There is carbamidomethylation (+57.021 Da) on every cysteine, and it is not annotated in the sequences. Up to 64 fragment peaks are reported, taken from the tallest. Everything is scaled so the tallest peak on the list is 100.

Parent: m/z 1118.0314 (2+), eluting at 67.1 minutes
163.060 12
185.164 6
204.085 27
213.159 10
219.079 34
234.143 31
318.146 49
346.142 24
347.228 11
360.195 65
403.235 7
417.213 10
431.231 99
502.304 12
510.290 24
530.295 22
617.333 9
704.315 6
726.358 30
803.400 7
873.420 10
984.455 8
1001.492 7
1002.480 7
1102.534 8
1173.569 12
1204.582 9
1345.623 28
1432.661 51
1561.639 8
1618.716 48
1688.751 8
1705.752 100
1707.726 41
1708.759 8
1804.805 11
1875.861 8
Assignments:
234.143 → y(2) +SK
347.228 → y(3) +I
510.290 → y(4) +Y
726.358 → y(6) +SE
873.420 → y(7) +F
1001.492 → y(8) +Q
1102.534 → y(9) +T
1173.569 → y(10) +A
1345.623 → y(12) +GD
1432.661 → y(13) +S
1618.716 → y(15) +GE
1705.752 → y(16) +S
1804.805 → y(17) +V
1875.861 → y(18) +A
213.159 → b(2) +LV
360.195 → b(3) +M[+15.9949]
431.231 → b(4) +A
530.295 → b(5) +V
617.333 → b(6) +S
803.400 → b(8) +GE
984.455 → y(8)-NH3
1688.751 → y(16)-NH3
1707.726 → b(17)-H2O
1708.759 → b(17)-NH3
185.164 → a(2)
403.235 → a(4)
502.304 → a(5)
219.079 → int M[+15.9949]A
318.146 → int VM[+15.9949]A
417.213 → int VM[+15.9949]AV
Proposed sequence: LVM[+15.9949]AVSGESGDATQFSEYISK, 0.99
PTMs: oxidation on M3
Calculated monoisotopic mass: 2234.0413 Da
Precursor mass error: +3.1 ppm
Organism: Nasonia vitripennis
Order not fixed by the main ion series: L1-V2, G7-E8, G10-D11, S16-E17, S20-K21

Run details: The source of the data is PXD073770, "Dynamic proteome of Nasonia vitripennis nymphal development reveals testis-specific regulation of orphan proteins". Material from Nasonia vitripennis was analysed. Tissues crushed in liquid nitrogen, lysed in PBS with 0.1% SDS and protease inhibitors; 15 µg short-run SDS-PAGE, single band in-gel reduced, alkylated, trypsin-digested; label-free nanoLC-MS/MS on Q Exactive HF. Proteins were cut into peptides with trypsin. Measured on Q Exactive HF.